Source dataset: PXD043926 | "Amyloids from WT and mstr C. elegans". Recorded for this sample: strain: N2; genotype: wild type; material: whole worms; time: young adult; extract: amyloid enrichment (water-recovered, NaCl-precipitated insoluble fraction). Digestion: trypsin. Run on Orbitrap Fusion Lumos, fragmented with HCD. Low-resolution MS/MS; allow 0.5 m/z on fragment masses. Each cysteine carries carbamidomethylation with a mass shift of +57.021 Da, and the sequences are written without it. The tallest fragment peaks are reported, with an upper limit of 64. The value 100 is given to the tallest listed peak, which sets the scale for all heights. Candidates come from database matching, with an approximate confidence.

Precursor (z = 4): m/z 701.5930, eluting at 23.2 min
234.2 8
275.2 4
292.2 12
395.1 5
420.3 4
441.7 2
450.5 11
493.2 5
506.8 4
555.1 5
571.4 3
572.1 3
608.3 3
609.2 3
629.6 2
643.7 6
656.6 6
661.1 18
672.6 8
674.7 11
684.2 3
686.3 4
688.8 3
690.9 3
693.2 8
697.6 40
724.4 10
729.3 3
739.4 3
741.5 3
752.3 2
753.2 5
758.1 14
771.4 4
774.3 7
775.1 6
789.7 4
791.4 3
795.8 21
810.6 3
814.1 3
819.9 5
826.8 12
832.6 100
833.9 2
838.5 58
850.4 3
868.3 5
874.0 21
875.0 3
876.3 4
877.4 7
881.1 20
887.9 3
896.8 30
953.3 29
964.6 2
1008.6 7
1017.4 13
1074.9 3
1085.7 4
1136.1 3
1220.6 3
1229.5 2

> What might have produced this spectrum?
{"YKQLTHQLEDAEERADQAENSLSK": 0.99}

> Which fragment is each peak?
y2 = 234.2, b2 = 292.2, b3 = 420.3, b7^2+ = 450.5, y12^2+ = 674.7, y19^3+ = 724.4, y20^3+ = 758.1, b6 = 771.4, y14^2+ = 774.3, y21^3+ = 795.8, y22^3+ = 838.5, y16^2+ = 896.8, y17^2+ = 953.3, b16^2+ = 964.6, y18^2+ = 1017.4, y19^2+ = 1085.7, y20^2+ = 1136.1

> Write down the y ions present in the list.
y2, y12, y14, y16, y17, y18, y19, y20, y21 and y22.

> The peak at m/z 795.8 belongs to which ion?
The annotation at m/z 795.8 is y21^3+, which stands for the last 21 residues (LTHQLEDAEERADQAENSLSK), charge 3+.